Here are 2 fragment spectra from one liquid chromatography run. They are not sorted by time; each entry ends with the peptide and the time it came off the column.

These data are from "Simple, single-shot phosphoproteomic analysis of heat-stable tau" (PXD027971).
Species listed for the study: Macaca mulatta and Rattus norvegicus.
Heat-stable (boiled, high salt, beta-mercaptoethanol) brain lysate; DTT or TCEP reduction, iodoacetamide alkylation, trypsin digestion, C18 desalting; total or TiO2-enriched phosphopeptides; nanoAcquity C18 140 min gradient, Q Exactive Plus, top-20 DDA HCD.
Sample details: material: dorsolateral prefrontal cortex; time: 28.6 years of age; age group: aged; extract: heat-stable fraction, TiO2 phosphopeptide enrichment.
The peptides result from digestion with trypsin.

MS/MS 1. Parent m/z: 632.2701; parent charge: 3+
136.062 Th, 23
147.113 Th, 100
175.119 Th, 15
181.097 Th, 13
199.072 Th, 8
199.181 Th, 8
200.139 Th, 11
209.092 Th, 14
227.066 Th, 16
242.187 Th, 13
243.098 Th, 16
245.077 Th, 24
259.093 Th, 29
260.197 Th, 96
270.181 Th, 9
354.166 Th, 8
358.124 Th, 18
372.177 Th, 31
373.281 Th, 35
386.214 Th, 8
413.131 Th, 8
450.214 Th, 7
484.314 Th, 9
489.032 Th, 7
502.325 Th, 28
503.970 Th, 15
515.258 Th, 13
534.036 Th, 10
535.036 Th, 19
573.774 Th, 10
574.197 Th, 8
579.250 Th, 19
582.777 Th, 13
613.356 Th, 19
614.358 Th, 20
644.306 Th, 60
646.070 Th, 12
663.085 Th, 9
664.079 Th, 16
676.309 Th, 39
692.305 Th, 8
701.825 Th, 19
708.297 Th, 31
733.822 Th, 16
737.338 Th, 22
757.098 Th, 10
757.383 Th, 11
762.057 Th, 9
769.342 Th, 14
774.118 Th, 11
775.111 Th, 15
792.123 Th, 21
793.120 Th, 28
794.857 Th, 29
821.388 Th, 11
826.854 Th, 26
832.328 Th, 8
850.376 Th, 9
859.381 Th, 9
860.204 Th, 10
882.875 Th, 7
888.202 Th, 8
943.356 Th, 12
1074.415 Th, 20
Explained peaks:
- 175.119: y1
- 450.214: y3
- 579.250: y4
- 708.297: y5
- 821.388: y6
- 676.309: y10^2
- 733.822: y11^2
- 769.342: y12^2
- 826.854: y13^2
- 243.098: b2
- 358.124: b3
- 1074.415: b9
- 386.214: y3-64
- 515.258: y4-64
- 757.383: y6-64
- 644.306: y10-64^2
- 701.825: y11-64^2
- 737.338: y12-64^2
- 794.857: y13-64^2
Proposed sequence: [+42.0106]-AEDADMRNELEEM[+15.9949]QR
ID confidence: 0.99
Elution time: 86.2 minutes

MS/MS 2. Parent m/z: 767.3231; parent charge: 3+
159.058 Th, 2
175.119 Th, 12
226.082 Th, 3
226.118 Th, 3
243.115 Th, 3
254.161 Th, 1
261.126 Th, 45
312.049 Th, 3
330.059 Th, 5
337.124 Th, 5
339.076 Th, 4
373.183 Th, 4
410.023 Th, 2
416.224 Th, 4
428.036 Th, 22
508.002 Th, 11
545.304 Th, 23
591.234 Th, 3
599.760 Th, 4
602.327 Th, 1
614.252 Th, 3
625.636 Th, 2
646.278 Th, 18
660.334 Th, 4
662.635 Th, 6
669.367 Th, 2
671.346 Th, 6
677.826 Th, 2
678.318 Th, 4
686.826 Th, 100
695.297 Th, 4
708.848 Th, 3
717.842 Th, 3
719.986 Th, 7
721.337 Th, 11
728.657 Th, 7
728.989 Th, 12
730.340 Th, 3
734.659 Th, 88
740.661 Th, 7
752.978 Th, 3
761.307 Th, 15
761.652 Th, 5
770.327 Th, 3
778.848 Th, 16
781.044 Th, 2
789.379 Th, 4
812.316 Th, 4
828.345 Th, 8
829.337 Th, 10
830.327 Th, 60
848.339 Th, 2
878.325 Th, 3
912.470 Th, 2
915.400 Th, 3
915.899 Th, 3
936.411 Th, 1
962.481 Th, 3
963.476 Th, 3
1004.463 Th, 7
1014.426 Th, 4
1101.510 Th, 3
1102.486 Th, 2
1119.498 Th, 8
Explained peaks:
- 175.119: y1
- 545.304: y4
- 660.334: y5
- 789.379: y6
- 1004.463: y8
- 1119.498: y9
- 686.826: y11^2
- 770.327: y12^2
- 695.297: y17^3
- 373.183: b3
- 646.278: b6
- 761.307: b7
- 591.234: b10^2
- 878.325: b15^2
- 677.826: y11-18^2
- 678.318: y11-17^2
- 721.337: y12-98^2
- 778.848: y13-98^2
- 915.400: y16-98^2
- 830.327: b8-98
- 599.760: b11-98^2
- 829.337: b15-98^2
- 1014.426: b18-98^2
- 734.659: precursor-98^3
- 254.161: PR internal
- 915.899: y16-98^2 13C
Proposed sequence: TDRGTDDS[+79.9663]PRDSQEDLQER
ID confidence: 0.99
Elution time: 52.7 minutes